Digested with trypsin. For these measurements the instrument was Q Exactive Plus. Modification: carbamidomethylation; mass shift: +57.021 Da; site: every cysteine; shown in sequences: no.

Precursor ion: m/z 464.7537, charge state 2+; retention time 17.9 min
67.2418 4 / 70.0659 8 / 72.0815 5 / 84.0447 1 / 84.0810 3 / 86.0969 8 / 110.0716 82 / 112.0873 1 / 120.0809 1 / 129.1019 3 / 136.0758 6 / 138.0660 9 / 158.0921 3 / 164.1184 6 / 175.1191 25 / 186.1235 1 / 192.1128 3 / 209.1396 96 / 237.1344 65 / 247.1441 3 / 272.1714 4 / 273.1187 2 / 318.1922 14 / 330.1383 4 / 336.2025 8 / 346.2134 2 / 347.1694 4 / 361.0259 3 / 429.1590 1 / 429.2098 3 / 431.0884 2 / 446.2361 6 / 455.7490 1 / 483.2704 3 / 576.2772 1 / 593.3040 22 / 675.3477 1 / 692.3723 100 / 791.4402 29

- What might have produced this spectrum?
  HVVFVGDR
Match probability: 0.99

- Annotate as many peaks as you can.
  y6 692.37, a2 209.14, Imm-H 110.07, b2 237.13, y7 791.44, y1 175.12, y5 593.30, b3-H2O 318.19, b3 336.20, y4 446.24, Imm-V 72.08, y3-NH3 330.14, y3 347.17, y4-NH3 429.21, int(VF) 247.14, b4 483.27, y1-NH3 158.09, int(VVF) 346.21, y2-NH3 273.12, Imm-F 120.08, Imm-R-NH3 112.09, y6-NH3 675.35, y5-NH3 576.28, p-H2O(2+) 455.75

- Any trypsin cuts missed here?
  None present.

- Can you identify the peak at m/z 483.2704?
  The ion b4 gives the peak at m/z 483.2704; it corresponds to the first 4 residues (HVVF), charge 1+.

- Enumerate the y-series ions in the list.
  y1, y3, y4, y5, y6 and y7.

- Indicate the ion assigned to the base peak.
  The identity of the m/z 692.3723 peak is y6: the last 6 residues (VFVGDR), charge 1+.